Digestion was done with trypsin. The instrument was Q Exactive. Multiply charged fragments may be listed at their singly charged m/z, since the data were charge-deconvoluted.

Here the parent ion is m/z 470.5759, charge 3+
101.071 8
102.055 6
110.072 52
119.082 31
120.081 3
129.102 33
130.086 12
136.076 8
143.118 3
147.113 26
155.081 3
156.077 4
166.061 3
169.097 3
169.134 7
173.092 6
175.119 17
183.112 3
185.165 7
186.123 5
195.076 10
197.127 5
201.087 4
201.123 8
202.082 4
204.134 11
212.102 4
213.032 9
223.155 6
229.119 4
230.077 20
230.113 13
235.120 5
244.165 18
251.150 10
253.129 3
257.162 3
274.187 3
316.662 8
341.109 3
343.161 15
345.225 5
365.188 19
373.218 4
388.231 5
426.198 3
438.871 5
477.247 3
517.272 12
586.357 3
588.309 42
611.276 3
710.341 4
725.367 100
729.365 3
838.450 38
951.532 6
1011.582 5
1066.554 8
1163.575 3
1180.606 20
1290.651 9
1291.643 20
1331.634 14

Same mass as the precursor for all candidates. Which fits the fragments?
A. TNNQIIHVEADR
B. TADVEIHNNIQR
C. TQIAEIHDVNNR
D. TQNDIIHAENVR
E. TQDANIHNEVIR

D, which is TQNDIIHAENVR. Matched fragment ions of the b and y series: 1 for A, 2 for B, 3 for C, 11 for D and 3 for E.

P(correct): 0.99
What each peak is: 101.07 is immonium Q, 102.06 is immonium E, 110.07 is immonium H, 173.09 is internal AE-CO, 175.12 is y1, 201.09 is internal AE, 201.12 is internal DI-CO, 202.08 is internal ND-CO, 212.10 is b2-H2O, 223.16 is internal IH-CO, 229.12 is internal DI, 230.08 is internal ND, 230.11 is b2, 251.15 is internal IH, 257.16 is y2-NH3, 274.19 is y2, 343.16 is internal NDI, 388.23 is y3, 517.27 is y4, 588.31 is y5, 725.37 is y6, 838.45 is y7, 951.53 is y8, 1066.55 is y9, 1163.58 is y10-NH3, 1180.61 is y10, 1290.65 is y11-H2O, 1291.64 is y11-NH3